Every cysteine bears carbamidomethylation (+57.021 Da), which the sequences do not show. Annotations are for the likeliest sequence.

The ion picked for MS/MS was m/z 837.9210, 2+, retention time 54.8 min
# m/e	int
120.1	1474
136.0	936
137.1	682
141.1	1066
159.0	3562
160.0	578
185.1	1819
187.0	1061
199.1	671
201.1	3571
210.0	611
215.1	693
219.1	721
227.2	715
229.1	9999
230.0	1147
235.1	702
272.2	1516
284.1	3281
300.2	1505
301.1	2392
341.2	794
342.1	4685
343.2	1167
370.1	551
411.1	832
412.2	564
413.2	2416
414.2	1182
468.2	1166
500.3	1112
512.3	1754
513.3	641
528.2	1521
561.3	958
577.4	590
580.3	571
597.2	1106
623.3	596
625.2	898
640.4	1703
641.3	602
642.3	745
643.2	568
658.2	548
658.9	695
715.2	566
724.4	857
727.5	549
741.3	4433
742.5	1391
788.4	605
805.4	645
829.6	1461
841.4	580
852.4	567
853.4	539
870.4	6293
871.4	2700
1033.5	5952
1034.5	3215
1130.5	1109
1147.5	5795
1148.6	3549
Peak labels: 185.1 = y1+ | 284.1 = y2+ | 413.2 = y3+ | 512.3 = y4+ | 640.4 = y5+ | 741.3 = y6+ | 870.4 = y7+ | 1033.5 = y8+ | 1147.5 = y9+ | 229.1 = b2+ | 342.1 = b3+ | 528.2 = b4+ | 642.3 = b5+ | 805.4 = b6+ | 623.3 = y5-NH3+ | 852.4 = y7-H2O+ | 1130.5 = y9-NH3+ | 625.2 = b5-NH3+ | 201.1 = a2+ | 500.3 = a4+ | 724.4 = y6-NH3+ or y11++ | 136.0 = Y immonium | 159.0 = W immonium | 513.3 = y4+ iso1 | 641.3 = y5+ iso1 | 742.5 = y6+ iso1 | 871.4 = y7+ iso1 | 1034.5 = y8+ iso1 | 1148.6 = y9+ iso1
First choice: VELWNYETQVEVR(+10) (0.50); VEIWNYETQVEVR(+10) (0.50)
Mass alone cannot separate the I and L versions.
Observed mass: 1673.827 Da

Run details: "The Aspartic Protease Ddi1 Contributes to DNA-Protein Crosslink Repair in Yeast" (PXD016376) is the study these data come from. Material from Saccharomyces cerevisiae was analysed. Sample conditions: material: chromatin fraction. Digestion of the proteins employed trypsin. Measured on Orbitrap Fusion (HCD). Fragments were measured at unit resolution, so match them within 0.5 m/z.